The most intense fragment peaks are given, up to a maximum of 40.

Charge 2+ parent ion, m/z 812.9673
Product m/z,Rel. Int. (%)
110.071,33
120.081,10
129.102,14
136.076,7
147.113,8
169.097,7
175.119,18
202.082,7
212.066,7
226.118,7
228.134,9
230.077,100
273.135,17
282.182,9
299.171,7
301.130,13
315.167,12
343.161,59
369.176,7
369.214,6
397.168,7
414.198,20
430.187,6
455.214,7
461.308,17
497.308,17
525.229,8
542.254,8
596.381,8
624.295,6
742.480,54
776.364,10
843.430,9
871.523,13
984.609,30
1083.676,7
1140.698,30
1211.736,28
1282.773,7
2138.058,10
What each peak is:
147.113	y1 +K
461.308	y4 +SKV
742.480	y7 +PAI
871.523	y8 +E
984.609	y9 +L
1083.676	y10 +V
1140.698	y11 +G
1211.736	y12 +A
1282.773	y13 +A
230.077	b2 +DN
343.161	b3 +L
414.198	b4 +A
542.254	b6 +AG
129.102	y1-H2O
212.066	b2-H2O
397.168	b4-NH3
525.229	b6-NH3
624.295	b7-NH3
202.082	a2
315.167	a3
169.097	internal-PA
228.134	internal-NL
282.182	internal-PAI
299.171	internal-NLA
369.214	internal-PAIS
497.308	internal-PAISK
Putative peptide: DNLAAGVLEPAISKVK (99%)
PTMs: none; Chemical formula: C72H125N19O23; Calculated mass: 1623.9196 Da; Cleavages seen: 10 of 15; Precursor neutral mass: 1623.920 Da

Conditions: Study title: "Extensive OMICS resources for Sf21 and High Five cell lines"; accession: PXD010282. The study covers Spodoptera frugiperda and Trichoplusia ni. Experimental condition: strain: Sf21; material: cells; extract: tryptic peptides, high pH reversed-phase prefractionated; method: MaxQuant Andromeda peak list, HCD FTMS. Digested with trypsin. Fragment peaks have been charge-reduced to 1+ wherever their charge could be determined.